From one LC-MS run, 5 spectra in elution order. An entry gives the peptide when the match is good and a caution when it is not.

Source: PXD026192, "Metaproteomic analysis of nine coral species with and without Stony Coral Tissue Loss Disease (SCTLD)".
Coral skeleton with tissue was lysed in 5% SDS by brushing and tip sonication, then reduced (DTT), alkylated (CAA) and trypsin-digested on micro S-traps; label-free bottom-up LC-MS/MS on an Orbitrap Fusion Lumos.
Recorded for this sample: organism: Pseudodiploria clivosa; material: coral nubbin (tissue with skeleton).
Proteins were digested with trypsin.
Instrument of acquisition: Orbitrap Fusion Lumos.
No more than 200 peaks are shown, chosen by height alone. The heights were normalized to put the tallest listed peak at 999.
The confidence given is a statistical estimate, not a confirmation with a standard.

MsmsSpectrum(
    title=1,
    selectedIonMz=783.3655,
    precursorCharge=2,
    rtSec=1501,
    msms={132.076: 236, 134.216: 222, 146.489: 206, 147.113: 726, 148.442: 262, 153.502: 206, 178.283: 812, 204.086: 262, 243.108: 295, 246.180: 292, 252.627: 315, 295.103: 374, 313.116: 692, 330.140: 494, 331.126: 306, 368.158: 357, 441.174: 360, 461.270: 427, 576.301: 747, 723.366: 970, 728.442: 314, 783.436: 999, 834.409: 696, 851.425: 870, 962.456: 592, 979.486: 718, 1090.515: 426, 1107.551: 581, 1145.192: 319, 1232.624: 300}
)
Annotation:
147.113  y1 +K
246.180  y2 +V
461.270  y4 +TN
576.301  y5 +N[Deamidated]
723.366  y6 +F
851.425  y7 +Q
979.486  y8 +Q
1107.551  y9 +Q
331.126  b3 +ESN
834.409  y7-NH3
962.456  y8-NH3
1090.515  y9-NH3
313.116  b3-H2O
441.174  b4-H2O
243.108  int(NQ)
330.140  int(SNQ)
Best match: ESNQQQQFN[Deamidated]TNVK (confidence 90%) or ESNQQQQFNTN[Deamidated]VK (confidence 5%)
The fragments leave the site open.
Calculated mass: 1564.7118 Da
Order not shown by the fragments: E1-N3, T10-N11

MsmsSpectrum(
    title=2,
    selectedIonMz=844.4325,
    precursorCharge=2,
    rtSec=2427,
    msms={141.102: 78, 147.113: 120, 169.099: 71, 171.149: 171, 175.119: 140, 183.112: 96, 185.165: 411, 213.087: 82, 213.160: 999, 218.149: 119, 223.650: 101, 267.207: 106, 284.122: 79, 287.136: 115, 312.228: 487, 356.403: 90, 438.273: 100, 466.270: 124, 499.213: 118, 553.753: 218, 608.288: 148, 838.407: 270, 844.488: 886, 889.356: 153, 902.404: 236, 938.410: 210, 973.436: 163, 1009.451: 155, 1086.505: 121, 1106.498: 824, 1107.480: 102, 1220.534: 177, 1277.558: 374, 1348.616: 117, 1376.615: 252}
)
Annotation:
147.113  y1 +K
218.149  y2 +A
608.288  y5 +C[Carbamidomethyl]MV
938.410  y8 +NTN[Deamidated]
1009.451  y9 +A
1106.498  y10 +P
553.753  y10++
1220.534  y11 +N
1277.558  y12 +G
1376.615  y13 +V
213.160  b2 +VL
312.228  b3 +V
185.165  a2
141.102  int(PA-CO)
169.099  int(PA)
287.136  int(ANT)
499.213  int(PANTN[Deamidated])
Best match: VLVVGNPANTN[Deamidated]C[Carbamidomethyl]MVAK (confidence 65%) or VLVVGNPAN[Deamidated]TNC[Carbamidomethyl]MVAK (confidence 30%)
The fragments leave the site open.

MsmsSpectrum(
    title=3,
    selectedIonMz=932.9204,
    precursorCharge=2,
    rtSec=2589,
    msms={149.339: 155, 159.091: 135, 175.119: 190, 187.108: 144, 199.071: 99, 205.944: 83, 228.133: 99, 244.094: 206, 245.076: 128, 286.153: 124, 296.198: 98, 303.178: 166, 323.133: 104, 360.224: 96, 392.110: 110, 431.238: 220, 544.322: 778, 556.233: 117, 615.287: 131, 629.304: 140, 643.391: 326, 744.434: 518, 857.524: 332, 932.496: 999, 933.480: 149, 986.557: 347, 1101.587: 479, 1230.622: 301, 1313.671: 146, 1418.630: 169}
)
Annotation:
175.119  y1 +R
303.178  y2 +Q
431.238  y3 +Q
544.322  y4 +L
643.391  y5 +V
744.434  y6 +T
857.524  y7 +L
986.557  y8 +E
1101.587  y9 +N[Deamidated]
1230.622  y10 +E
244.094  b3 +GAN[Deamidated]
286.153  y2-NH3
1313.671  y11-CH4SO
245.076  int(N[Deamidated]E)
392.110  int(EDM[Oxidation])
Best match: GAN[Deamidated]EDM[Oxidation]EN[Deamidated]ELTVLQQR (confidence 95%)
Calculated mass: 1863.8156 Da
Order not shown by the fragments: G1-N3, E4-M6

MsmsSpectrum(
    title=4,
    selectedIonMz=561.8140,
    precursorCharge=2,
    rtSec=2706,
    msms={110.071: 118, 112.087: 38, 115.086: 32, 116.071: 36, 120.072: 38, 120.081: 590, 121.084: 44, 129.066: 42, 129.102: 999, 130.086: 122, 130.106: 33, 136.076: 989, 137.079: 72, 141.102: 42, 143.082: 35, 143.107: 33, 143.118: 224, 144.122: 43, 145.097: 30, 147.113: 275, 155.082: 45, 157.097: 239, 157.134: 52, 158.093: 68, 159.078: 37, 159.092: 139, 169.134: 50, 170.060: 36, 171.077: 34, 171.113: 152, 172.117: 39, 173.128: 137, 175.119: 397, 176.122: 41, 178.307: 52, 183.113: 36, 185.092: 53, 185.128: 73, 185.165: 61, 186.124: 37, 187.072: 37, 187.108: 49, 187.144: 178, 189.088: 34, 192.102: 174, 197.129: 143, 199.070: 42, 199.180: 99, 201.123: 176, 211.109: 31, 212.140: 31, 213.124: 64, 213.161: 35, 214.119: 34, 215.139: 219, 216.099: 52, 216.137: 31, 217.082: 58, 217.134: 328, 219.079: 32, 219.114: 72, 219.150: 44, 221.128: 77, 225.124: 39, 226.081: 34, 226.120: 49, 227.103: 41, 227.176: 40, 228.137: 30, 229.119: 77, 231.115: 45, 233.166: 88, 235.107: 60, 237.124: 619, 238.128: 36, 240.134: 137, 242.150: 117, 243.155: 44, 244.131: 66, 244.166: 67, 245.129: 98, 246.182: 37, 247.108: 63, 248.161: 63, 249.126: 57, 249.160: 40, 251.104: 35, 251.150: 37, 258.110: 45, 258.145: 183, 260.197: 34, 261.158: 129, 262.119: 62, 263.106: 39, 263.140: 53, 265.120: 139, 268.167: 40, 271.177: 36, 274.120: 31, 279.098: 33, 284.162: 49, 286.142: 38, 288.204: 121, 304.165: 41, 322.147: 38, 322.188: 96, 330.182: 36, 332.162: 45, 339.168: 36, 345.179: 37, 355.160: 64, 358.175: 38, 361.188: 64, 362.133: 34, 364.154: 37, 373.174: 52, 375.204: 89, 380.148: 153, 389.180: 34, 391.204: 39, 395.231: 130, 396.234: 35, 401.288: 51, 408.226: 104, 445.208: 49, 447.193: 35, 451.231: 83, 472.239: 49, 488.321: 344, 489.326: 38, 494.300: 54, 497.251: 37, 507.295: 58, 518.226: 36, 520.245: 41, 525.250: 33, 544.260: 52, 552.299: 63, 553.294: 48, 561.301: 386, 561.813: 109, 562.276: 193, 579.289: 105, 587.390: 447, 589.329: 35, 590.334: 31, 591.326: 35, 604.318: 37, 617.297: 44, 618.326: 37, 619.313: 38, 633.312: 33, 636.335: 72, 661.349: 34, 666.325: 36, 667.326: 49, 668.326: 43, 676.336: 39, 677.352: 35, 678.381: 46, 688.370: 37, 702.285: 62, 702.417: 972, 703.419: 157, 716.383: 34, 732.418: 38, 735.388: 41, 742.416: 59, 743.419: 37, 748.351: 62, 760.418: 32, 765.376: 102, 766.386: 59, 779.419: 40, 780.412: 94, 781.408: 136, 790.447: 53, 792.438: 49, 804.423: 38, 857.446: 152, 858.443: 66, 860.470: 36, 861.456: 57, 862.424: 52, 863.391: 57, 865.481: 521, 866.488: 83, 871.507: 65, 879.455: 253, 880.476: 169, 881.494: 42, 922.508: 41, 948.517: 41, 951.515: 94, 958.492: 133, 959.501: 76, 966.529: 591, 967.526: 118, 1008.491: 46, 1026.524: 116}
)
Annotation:
175.119  y1 +R
288.204  y2 +L
401.288  y3 +L
488.321  y4 +S
587.390  y5 +V
702.417  y6 +N[Deamidated]
865.481  y7 +Y
966.529  y8 +T
157.097  b2 +GV
258.145  b3 +T
158.093  y1-NH3
271.177  y2-NH3
240.134  b3-H2O
518.226  b5-H2O
617.297  b6-H2O
129.102  a2
561.813  p++
173.128  int(VT-CO)
183.113  int(VT-H2O)
187.108  int(VS)
199.180  int(LL-CO)
201.123  int(VT)
227.176  int(LL)
237.124  int(TY-CO)
247.108  int(TY-H2O)
251.104  int(YN[Deamidated]-CO)
265.120  int(TY)
279.098  int(YN[Deamidated])
362.133  int(TYN[Deamidated]-H2O)
380.148  int(TYN[Deamidated])
112.087  imm. R-NH3
136.076  imm. Y
130.106  a2 iso1
137.079  imm. Y iso1
176.122  y1 iso1
238.128  int(TY-CO) iso1
489.326  y4 iso1
703.419  y6 iso1
866.488  y7 iso1
967.526  y8 iso1
Best match: GVTYN[Deamidated]VSLLR (confidence 99%)
Calculated mass: 1121.6081 Da
Order not shown by the fragments: G1-V2

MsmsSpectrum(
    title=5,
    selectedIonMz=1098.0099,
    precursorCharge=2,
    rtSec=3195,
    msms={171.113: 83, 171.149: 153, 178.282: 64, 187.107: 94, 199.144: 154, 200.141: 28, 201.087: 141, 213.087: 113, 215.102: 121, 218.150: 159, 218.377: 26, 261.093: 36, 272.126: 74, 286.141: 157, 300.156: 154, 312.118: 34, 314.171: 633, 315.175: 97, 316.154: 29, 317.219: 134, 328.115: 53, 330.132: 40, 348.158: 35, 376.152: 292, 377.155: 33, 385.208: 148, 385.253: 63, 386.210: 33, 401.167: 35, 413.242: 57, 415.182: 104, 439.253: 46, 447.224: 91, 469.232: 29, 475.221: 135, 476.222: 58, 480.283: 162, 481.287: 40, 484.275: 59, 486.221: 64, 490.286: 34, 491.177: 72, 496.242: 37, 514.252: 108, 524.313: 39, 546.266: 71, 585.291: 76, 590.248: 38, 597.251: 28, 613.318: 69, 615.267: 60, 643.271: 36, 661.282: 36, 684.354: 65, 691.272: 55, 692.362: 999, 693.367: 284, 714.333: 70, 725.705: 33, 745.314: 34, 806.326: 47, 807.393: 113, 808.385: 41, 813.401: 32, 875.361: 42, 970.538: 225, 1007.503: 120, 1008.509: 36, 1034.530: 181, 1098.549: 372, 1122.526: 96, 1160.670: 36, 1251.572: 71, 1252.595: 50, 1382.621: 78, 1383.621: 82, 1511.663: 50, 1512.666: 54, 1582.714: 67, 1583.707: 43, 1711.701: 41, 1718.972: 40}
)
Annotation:
218.150  y2 +AK
317.219  y3 +V
480.283  y4 +Y
692.362  y6 +PD
807.393  y7 +D
1007.503  y9 +SL
1122.526  y10 +N[Deamidated]
1251.572  y11 +E
1382.621  y12 +M
1511.663  y13 +E
1582.714  y14 +A
199.144  b2 +VV
314.171  b3 +D
413.242  b4 +V
484.275  b5 +A
613.318  b6 +E
684.354  b7 +A
813.401  b8 +E
200.141  y2-H2O
171.149  a2
171.113  int(VA)
187.107  int(VD-CO)
201.087  int(AE)
213.087  int(DP)
215.102  int(VD)
261.093  int(EM)
272.126  int(AEA)
286.141  int(DVA)
300.156  int(VAE)
312.118  int(EAE-H2O)
328.115  int(DPD)
330.132  int(EAE)
376.152  int(PDY)
385.208  int(VDVA)
401.167  int(AEAE)
415.182  int(DVAE)
475.221  int(PDYV)
491.177  int(DPDY)
315.175  b3 iso1
377.155  int(PDY) iso1
386.210  int(VDVA) iso1
476.222  int(PDYV) iso1
481.287  y4 iso1
693.367  y6 iso1
1008.509  y9 iso1
1383.621  y12 iso1
1512.666  y13 iso1
1583.707  y14 iso1
Best match: VVDVAEAEMEN[Deamidated]SLDPDYVAK (confidence 99%)
Calculated mass: 2193.9987 Da
Order not shown by the fragments: S12-L13, P15-D16, A19-K20